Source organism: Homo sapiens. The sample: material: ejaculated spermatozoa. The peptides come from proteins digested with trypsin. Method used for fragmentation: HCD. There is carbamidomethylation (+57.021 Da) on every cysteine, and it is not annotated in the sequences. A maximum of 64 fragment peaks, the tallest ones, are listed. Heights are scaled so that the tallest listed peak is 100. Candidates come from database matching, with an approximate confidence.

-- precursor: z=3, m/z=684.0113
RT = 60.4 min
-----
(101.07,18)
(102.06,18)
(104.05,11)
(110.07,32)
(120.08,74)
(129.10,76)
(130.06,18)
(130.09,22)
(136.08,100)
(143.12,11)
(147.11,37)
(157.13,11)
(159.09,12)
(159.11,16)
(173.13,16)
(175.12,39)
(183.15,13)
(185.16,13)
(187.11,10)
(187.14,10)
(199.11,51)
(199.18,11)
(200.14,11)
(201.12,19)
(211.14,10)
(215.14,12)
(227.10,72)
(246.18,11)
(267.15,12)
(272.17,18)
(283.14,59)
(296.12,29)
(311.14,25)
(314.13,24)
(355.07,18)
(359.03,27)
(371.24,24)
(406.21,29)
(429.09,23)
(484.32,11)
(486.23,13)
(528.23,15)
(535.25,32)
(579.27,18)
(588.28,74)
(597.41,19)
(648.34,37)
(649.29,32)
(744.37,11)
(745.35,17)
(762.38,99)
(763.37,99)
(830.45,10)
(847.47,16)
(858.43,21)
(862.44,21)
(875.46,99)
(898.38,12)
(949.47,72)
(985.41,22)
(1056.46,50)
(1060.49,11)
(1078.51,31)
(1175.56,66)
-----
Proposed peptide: KNNEYLLPESVDLECVK (99%)
Monoisotopic mass: 2049.0089 Da
Precursor mass error: +1.6 ppm
Bond coverage: 12 of 16
Species: Homo sapiens
Annotated peaks: imm. E at 102.06; y1-H2O at 129.10; y1-NH3 at 130.09; imm. Y at 136.08; y1 at 147.11; int SV-CO at 159.11; int LP-CO at 183.15; int SV at 187.11; int PE-CO at 199.11; int LP at 211.14; int PE at 227.10; y2 at 246.18; int PES-H2O at 296.12; int PES at 314.13; y3 at 406.21; b4 at 486.23; y4 at 535.25; y10-H2O^2 at 579.27; y10^2 at 588.28; y5 at 648.34; b6-H2O at 744.37; b6-NH3 at 745.35; b6 at 762.38; y6 at 763.37; a7 at 847.47; b7-NH3 at 858.43; y7 at 862.44; b7 at 875.46; y8 at 949.47; y9-H2O at 1060.49; y9 at 1078.51; y10 at 1175.56